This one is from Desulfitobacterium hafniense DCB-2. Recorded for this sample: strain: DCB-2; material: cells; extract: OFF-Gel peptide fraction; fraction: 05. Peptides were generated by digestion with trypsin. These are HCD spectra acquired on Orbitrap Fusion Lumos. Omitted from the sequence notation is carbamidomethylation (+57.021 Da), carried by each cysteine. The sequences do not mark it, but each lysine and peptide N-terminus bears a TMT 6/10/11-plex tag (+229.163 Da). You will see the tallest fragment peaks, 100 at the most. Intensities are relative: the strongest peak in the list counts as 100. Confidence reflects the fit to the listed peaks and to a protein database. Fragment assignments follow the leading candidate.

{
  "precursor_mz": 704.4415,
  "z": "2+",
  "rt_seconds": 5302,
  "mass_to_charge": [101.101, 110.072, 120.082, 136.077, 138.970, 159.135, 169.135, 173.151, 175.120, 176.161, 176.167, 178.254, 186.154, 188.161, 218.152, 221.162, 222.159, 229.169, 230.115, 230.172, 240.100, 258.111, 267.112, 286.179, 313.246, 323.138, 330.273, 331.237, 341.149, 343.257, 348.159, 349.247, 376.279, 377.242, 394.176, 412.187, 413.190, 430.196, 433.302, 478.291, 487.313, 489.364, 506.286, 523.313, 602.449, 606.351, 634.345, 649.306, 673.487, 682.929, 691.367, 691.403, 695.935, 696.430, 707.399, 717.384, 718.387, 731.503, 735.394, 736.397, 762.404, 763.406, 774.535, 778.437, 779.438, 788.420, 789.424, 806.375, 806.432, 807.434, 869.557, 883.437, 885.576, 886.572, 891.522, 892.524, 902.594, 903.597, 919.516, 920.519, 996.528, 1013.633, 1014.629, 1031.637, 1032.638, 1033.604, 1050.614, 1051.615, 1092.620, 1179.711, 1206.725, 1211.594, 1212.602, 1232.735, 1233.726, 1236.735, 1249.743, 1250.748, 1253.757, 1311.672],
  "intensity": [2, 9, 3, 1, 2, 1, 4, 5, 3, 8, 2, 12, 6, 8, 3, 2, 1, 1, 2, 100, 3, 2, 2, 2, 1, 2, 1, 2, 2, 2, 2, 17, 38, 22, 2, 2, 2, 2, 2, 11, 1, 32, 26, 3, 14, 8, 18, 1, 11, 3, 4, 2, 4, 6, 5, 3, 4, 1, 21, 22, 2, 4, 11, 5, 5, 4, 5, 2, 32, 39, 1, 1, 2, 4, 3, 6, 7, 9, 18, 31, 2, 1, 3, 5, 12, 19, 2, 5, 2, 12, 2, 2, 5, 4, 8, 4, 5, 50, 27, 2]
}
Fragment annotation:
  120.082 imm. F
  230.172 tag ion
  286.179 TAI internal
  349.247 a1
  376.279 y1
  377.242 b1
  430.196 EQTA internal
  478.291 a2
  489.364 y2
  506.286 b2
  602.449 y3
  606.351 a3
  634.345 b3
  673.487 y4
  707.399 a4
  717.384 b4-H2O
  735.394 b4
  774.535 y5
  778.437 a5
  788.420 b5-H2O
  806.432 b5
  885.576 y6-NH3
  891.522 a6
  902.594 y6
  919.516 b6
  1013.633 y7-H2O
  1031.637 y7
Assignment: FEQTAILK
Confidence: very high, 99%
Explained intensity: 50% | Source protein: Abortive phage infection protein C-terminal domain-containing protein (Dhaf_2826, B8FXD1) | Location: 108-115